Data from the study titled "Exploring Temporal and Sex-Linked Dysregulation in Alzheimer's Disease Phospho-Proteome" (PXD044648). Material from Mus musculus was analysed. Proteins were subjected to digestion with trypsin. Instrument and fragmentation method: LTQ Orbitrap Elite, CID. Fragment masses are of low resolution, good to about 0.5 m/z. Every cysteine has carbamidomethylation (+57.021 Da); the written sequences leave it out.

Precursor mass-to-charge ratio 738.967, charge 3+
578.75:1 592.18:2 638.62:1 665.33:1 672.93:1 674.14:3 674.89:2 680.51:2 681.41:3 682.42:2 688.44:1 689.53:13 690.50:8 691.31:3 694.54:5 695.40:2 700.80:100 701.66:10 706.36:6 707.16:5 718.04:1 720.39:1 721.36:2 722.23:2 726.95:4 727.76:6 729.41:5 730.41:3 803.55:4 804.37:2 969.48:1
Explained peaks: b6-NH3 = 722.23
Putative IDs: {"QAS[+79.9663]DKEERPSQGDDSENSR": 0.45, "QASDKEERPS[+79.9663]QGDDSENSR": 0.05}
The fragments leave the site open.